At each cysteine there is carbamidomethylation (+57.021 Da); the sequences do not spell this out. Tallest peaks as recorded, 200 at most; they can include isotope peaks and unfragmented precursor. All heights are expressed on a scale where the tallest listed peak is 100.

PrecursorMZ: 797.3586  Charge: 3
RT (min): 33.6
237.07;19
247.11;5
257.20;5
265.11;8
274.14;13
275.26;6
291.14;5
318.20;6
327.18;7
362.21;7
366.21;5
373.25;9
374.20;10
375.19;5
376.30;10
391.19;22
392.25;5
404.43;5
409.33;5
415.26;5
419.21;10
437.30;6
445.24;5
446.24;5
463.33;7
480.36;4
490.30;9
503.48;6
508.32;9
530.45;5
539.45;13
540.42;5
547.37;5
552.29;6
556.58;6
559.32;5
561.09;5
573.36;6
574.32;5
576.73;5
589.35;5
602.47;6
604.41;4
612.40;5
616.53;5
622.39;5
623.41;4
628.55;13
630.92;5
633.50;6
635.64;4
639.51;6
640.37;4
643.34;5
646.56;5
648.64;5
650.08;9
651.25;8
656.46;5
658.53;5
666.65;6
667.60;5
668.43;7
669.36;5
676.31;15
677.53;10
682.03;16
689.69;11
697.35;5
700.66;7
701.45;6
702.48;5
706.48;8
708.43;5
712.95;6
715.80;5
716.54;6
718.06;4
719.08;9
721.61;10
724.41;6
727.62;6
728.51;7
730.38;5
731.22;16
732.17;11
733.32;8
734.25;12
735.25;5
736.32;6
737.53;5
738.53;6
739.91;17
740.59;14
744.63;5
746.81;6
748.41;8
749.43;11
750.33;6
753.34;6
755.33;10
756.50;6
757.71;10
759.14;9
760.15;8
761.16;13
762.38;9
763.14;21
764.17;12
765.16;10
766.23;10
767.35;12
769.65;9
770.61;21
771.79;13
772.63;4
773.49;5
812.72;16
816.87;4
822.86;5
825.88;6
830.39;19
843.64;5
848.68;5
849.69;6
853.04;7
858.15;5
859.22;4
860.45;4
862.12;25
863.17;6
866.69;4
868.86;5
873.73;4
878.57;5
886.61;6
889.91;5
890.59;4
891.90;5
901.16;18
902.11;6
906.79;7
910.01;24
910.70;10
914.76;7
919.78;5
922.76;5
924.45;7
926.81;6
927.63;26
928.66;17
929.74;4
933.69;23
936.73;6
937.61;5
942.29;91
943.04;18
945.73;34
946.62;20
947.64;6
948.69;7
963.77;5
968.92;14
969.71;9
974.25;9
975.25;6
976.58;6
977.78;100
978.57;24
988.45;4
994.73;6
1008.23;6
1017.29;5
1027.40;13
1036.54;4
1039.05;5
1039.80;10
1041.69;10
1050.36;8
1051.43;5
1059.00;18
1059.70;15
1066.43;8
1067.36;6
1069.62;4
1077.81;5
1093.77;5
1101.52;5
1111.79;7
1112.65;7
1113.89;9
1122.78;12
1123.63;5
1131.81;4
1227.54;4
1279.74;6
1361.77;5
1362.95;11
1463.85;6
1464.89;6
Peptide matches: {"GDTYACVVM(ox)HEALHNHYTQK": 0.99}
Formula: C102H152N30O33S2 | Calculated monoisotopic mass: 2389.0580 Da | Cleavages seen: 12 of 19 | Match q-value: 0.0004 | Stretches of unproven order: G1-T3, H10-L13, H14-N15, T18-Q19
Interpreted peaks:
b3	274.14
y3	376.30
b4-H2O	419.21
b4	437.30
b5	508.32
y4	539.45
y4 iso1	540.42
y15³⁺	628.55
y5	676.31
y11²⁺	689.69
y12²⁺	763.14
b7	767.35
y13²⁺	812.72
y14²⁺	862.12
y7	927.63
y7 iso1	928.66
y15²⁺	942.29
y16²⁺	977.78
b19²⁺	1122.78

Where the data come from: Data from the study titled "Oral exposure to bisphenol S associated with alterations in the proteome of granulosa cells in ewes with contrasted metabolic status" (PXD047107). The biological material was derived from Ovis aries. The sample: strain: Ile-de-France; material: granulosa cells from preovulatory follicles; fraction: gel band 1. Peptides were generated by digestion with trypsin. Instrument: LTQ Orbitrap Velos. MS2 resolution: low (0.5 m/z tolerance).